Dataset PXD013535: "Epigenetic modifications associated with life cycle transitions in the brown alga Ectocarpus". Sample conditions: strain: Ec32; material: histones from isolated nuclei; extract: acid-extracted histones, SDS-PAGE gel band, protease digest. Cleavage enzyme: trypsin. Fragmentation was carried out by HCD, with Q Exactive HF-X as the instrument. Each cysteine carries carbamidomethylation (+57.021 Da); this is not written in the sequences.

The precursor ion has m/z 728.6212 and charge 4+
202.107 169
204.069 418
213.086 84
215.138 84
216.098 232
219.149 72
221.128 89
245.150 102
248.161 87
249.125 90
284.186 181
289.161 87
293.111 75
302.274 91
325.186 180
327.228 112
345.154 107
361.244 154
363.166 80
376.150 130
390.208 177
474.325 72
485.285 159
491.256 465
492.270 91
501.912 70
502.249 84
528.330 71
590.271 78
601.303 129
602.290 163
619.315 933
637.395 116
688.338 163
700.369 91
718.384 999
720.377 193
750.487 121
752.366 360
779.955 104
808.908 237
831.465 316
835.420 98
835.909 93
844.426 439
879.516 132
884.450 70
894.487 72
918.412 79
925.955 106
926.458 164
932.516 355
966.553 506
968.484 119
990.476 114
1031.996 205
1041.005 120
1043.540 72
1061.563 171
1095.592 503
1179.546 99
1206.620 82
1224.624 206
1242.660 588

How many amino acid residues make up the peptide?
The peptide has 26 residues.

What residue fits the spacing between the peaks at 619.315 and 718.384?
The gap is 99.069, which matches valine (V), residue mass 99.068.

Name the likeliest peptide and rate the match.
AAM[Oxidation]KDSGKWSTPVQIAYETLVQTTNR (confidence 0.99)

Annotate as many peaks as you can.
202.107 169 n/a
204.069 418 n/a
213.086 84 n/a
215.138 84 TL internal
216.098 232 TN internal
219.149 72 n/a
221.128 89 n/a
245.150 102 n/a
248.161 87 n/a
249.125 90 n/a
284.186 181 n/a
289.161 87 y2
293.111 75 YE internal
302.274 91 n/a
325.186 180 PVQ internal
327.228 112 n/a
345.154 107 n/a
361.244 154 n/a
363.166 80 n/a
376.150 130 n/a
390.208 177 y3
474.325 72 n/a
485.285 159 n/a
491.256 465 y4
492.270 91 n/a
501.912 70 b14³⁺
502.249 84 b14³⁺ iso1
528.330 71 n/a
590.271 78 b11²⁺
601.303 129 y5-H2O
602.290 163 y5-NH3
619.315 933 y5
637.395 116 n/a
688.338 163 b13²⁺
700.369 91 y6-H2O
718.384 999 y6
720.377 193 n/a
750.487 121 n/a
752.366 360 b14²⁺
779.955 104 n/a
808.908 237 b15²⁺
831.465 316 y7
835.420 98 b16-H2O²⁺
835.909 93 b16-NH3²⁺
844.426 439 b16²⁺
879.516 132 n/a
884.450 70 n/a
894.487 72 n/a
918.412 79 n/a
925.955 106 b17²⁺
926.458 164 b17²⁺ iso1
932.516 355 y8
966.553 506 n/a
968.484 119 n/a
990.476 114 b18²⁺
1031.996 205 b19-H2O²⁺
1041.005 120 b19²⁺
1043.540 72 y9-H2O
1061.563 171 y9
1095.592 503 n/a
1179.546 99 b11
1206.620 82 y10-H2O
1224.624 206 y10
1242.660 588 n/a